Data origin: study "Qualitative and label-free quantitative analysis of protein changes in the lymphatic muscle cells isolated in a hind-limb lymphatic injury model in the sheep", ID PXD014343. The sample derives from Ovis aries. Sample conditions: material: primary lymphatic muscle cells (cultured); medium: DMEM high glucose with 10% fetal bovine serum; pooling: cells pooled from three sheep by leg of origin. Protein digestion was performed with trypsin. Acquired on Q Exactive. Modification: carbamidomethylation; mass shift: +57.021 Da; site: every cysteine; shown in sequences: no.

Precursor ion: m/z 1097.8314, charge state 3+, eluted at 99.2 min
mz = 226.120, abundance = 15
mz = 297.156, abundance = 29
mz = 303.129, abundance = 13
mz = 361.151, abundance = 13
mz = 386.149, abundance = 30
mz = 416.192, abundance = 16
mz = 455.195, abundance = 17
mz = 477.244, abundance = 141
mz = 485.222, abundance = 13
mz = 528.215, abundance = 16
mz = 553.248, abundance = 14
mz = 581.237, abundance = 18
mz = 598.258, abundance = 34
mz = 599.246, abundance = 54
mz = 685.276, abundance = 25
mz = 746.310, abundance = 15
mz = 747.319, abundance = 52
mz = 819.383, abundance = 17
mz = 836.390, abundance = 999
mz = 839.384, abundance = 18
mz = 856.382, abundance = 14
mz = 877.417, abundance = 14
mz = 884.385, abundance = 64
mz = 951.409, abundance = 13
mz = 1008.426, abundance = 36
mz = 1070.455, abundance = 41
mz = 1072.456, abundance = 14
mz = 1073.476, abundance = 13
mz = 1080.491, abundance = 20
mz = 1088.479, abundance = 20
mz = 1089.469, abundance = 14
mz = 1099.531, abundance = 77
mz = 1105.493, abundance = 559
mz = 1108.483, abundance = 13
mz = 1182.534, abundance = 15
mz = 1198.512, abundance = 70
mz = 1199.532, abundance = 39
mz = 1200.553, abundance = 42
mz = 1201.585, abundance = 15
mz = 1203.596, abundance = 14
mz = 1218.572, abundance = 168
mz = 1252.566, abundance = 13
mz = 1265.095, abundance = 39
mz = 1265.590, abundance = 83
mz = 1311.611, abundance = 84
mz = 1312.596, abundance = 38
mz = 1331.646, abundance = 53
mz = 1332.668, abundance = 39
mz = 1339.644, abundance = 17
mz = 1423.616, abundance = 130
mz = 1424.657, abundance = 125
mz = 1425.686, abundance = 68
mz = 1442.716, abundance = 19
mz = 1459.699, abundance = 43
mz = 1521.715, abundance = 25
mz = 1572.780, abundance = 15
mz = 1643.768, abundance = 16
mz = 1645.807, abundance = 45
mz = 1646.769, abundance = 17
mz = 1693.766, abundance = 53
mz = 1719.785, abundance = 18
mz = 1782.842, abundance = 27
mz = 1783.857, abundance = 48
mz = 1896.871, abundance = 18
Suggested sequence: SNTGGQAFPQCVFDHWQILPGDPFDNTSR
How sure: 90%
Modified residues: only the fixed ones
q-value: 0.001
Residues whose order the peaks leave open: S1-T3, G4-F8, P9-D14, P23-D25, N26-R29
Assignments: y4 (477.244) | y7 (836.390) | y8 (951.409) | y9 (1008.426) | y10 (1105.493) | y10(2+) (553.248) | y11 (1218.572) | y12 (1331.646) | y13 (1459.699) | y14 (1645.807) | y15 (1782.842) | y21(2+) (1265.095) | b3 (303.129) | y10-NH3 (1088.479) | y11-H2O (1200.553) | y13-NH3 (1442.716) | b6-NH3 (528.215) | b7-H2O (598.258) | b7-NH3 (599.246) | b8-NH3 (746.310) | int(PQ) (226.120) | int(PQC) (386.149) | y21(2+) isotope (1265.590) | y15 isotope (1783.857)